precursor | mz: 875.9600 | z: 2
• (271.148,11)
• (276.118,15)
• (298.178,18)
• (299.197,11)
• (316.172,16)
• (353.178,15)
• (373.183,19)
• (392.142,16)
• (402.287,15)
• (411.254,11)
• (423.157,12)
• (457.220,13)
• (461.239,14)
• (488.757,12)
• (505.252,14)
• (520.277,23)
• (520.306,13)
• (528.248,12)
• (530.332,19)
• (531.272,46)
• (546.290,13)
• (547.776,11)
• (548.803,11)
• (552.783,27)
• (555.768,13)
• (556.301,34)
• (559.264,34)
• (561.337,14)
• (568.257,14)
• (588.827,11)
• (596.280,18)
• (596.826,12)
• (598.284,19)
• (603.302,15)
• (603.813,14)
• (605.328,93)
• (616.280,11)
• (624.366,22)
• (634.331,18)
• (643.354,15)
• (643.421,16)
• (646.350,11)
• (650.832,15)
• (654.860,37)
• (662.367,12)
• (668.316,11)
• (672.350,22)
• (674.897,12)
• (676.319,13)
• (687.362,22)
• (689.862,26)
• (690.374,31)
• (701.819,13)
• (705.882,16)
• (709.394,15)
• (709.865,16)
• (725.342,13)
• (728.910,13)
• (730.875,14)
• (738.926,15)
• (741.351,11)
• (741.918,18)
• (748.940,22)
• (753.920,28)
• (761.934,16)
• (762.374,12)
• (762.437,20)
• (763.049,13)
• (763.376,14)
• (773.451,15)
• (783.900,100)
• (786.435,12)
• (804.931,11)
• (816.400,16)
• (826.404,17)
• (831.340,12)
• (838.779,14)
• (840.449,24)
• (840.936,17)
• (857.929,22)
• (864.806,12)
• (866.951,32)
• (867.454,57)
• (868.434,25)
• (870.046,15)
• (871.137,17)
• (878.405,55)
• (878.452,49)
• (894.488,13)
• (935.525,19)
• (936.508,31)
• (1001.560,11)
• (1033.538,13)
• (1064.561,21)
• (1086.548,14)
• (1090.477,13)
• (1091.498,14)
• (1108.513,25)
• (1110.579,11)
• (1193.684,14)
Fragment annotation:
| m/z | ion |
|---|---|
| 783.900 | y12²⁺ |
| 867.454 | precursor-NH3²⁺ |
| 531.272 | a5 |
| 559.264 | b5 |
| 866.951 | precursor-H2O²⁺ |
| 689.862 | y10²⁺ |
| 1108.513 | b9 |
| 840.449 | y13²⁺ |
| 687.362 | b6 |
| 1064.561 | y8 |
| 373.183 | b4 |
| 530.332 | y4 |
| 935.525 | y7 |
| 709.865 | y11-NH3²⁺ |
| 316.172 | b3 |
| 643.421 | y5 |
| 816.400 | b7 |
| 1091.498 | b9-NH3 |
| 596.826 | y9²⁺ |
Plausible peptides:
- ALMGWKEYELELLR | 0.99
Modified residues: none; Calculated monoisotopic mass: 1749.9124 Da; Intensity explained: 27%; Stretches of unproven order: Y8-E9, E11-R14

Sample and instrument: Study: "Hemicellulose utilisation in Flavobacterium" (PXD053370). The sample was obtained from Flavobacterium sp. F52. Sample details: strain: DSM2064 (UW101); material: whole cells; medium: minimal A medium with glucose. Digestion protease: trypsin. What were the spectra measured on? Orbitrap Fusion.